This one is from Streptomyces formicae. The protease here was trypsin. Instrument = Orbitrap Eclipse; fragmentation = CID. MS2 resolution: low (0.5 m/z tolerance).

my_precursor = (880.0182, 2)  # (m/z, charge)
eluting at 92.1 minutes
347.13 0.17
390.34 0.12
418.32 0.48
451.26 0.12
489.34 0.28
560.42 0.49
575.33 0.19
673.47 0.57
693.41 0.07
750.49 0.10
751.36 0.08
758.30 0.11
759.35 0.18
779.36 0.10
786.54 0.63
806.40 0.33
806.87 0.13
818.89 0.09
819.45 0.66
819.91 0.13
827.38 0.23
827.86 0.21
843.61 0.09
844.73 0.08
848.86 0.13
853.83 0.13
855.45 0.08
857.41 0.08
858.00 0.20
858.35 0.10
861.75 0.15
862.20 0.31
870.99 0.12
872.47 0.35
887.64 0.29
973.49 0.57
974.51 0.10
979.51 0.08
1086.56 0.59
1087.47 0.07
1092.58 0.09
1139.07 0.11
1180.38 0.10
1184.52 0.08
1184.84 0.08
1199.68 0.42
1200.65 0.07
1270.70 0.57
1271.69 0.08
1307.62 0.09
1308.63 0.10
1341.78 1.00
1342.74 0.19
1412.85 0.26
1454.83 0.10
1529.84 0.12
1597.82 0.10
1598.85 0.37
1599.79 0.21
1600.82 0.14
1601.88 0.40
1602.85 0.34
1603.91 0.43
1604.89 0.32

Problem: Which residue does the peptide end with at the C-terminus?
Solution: R, that is, arginine.

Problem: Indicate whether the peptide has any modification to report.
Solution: Yes: a TMTpro tag on the N-terminus.

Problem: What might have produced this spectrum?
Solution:
1. [+304.2071]-LAALITPAELDATR (prob. 0.99)

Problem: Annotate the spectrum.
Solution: {"y_13": 1341.78, "b_5": 786.54, "y_10": 1086.56, "y_12": 1270.70, "b_4": 673.47, "y_9": 973.49, "b_3": 560.42, "b_1": 418.32, "y_11": 1199.68, "y_8": 872.47, "b_6": 887.64, "b_2": 489.34, "b_11": 1412.85, "y_5": 575.33, "y_13 iso1": 1342.74, "y_3": 347.13, "precursor-18^2+": 870.99, "a_1": 390.34, "y_9 iso1": 974.51, "y_8-17": 855.45, "y_12 iso1": 1271.69, "b_9": 1184.84, "y_10 iso1": 1087.47, "y_11 iso1": 1200.65}

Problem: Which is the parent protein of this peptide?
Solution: Phosphatidylinositol 3-and 4-kinase (KY5_1497c, A0A291Q4U3), residues 236 to 249.

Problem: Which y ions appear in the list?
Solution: y3, y5, y8, y9, y10, y11, y12 and y13.

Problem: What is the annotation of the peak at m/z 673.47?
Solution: m/z 673.47, ion b_4, the first 4 residues (LAAL), charge 1+.

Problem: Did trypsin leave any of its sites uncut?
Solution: None were missed.